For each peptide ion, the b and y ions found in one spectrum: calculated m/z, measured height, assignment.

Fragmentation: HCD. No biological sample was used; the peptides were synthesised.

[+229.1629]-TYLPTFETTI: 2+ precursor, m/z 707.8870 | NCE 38
```text
(132.10 | 50) <y1>
(233.15 | 170) <y2>
(331.22 | 100) <b1>
(494.28 | 420) <b2>
(607.37 | 999) <b3>
(704.42 | 30) <b4>
(805.47 | 460) <b5>
(952.53 | 110) <b6>
(1081.58 | 100) <b7>
(1182.62 | 20) <b8>
```

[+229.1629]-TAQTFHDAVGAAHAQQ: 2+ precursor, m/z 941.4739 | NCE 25
```text
(147.08 | 60) <y1>
(331.22 | 40) <b1>
(483.23 | 240) <y4>
(484.23 | 30) <y10^2+>
(530.31 | 40) <b3>
(554.27 | 110) <y5>
(600.81 | 50) <b9^2+>
(625.31 | 30) <y6>
(631.36 | 50) <b4>
(664.84 | 90) <b11^2+>
(682.33 | 170) <y7>
(700.36 | 240) <b12^2+>
(768.89 | 500) <b13^2+>
(778.43 | 70) <b5>
(781.40 | 40) <y8>
(804.41 | 490) <b14^2+>
(852.43 | 90) <y9>
(868.44 | 999) <b15^2+>
(915.49 | 50) <b6>
(967.46 | 50) <y10>
(1030.52 | 180) <b7>
(1101.55 | 80) <b8>
(1104.52 | 40) <y11>
(1200.62 | 180) <b9>
(1257.64 | 30) <b10>
(1328.68 | 90) <b11>
(1399.72 | 190) <b12>
```

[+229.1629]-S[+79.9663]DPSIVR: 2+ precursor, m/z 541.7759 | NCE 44
```text
(175.12 | 519) <y1>
(274.19 | 50) <y2>
(387.27 | 20) <y3>
(397.17 | 50) <b1>
(474.30 | 20) <y4>
(512.20 | 130) <b2>
(571.36 | 999) <y5>
(696.28 | 20) <b4>
```

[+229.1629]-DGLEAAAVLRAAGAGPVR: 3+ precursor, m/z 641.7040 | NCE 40
```text
(175.12 | 909) <y1>
(274.19 | 20) <y2>
(314.18 | 20) <y7^2+>
(345.20 | 230) <b1>
(371.24 | 40) <y3>
(402.22 | 100) <b2>
(427.75 | 40) <y9^2+>
(428.26 | 100) <y4>
(484.29 | 30) <y10^2+>
(499.30 | 50) <y5>
(515.30 | 180) <b3>
(533.83 | 30) <y11^2+>
(556.32 | 220) <y6>
(604.86 | 50) <y13^2+>
(613.36 | 150) <b10^2+>
(627.36 | 290) <y7>
(640.38 | 340) <y14^2+>
(644.35 | 460) <b4>
(648.88 | 20) <b11^2+>
(684.40 | 40) <b12^2+>
(698.39 | 549) <y8>
(704.90 | 100) <y15^2+>
(712.91 | 160) <b13^2+>
(715.38 | 460) <b5>
(748.43 | 200) <b14^2+>
(761.45 | 40) <y16^2+>
(776.94 | 999) <b15^2+>
(786.42 | 470) <b6>
(789.96 | 699) <y17^2+>
(825.46 | 110) <b16^2+>
(854.50 | 30) <y9>
(857.46 | 629) <b7>
(875.00 | 200) <b17^2+>
(956.53 | 230) <b8>
(1069.61 | 60) <b9>
(1208.72 | 60) <y13>
(1279.76 | 10) <y14>
```

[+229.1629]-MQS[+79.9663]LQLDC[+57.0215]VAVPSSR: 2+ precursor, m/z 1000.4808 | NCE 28
```text
(175.12 | 50) <y1>
(262.15 | 20) <y2>
(349.18 | 20) <y3>
(361.21 | 110) <b1>
(446.24 | 999) <y4>
(489.27 | 90) <b2>
(545.30 | 110) <y5>
(616.34 | 90) <y6>
(715.41 | 30) <y7>
(875.44 | 380) <y8>
(897.41 | 70) <b5>
(990.47 | 60) <y9>
(1010.49 | 50) <b6>
(1103.55 | 60) <y10>
(1125.52 | 140) <b7>
(1231.61 | 60) <y11>
(1285.55 | 20) <b8>
(1344.69 | 80) <y12>
(1384.62 | 20) <b9>
(1455.66 | 30) <b10>
(1511.69 | 20) <y13>
(1554.73 | 100) <b11>
```

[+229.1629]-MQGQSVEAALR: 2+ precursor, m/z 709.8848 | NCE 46
```text
(175.12 | 999) <y1>
(288.20 | 90) <y2>
(359.24 | 90) <y3>
(361.21 | 480) <b1>
(430.28 | 440) <y4>
(489.27 | 360) <b2>
(546.29 | 250) <b3>
(559.32 | 70) <y5>
(658.39 | 60) <y6>
(674.35 | 450) <b4>
(745.42 | 70) <y7>
(761.38 | 559) <b5>
(860.45 | 180) <b6>
(873.48 | 30) <y8>
(930.50 | 100) <y9>
(989.49 | 210) <b7>
(1058.56 | 50) <y10>
(1060.53 | 80) <b8>
```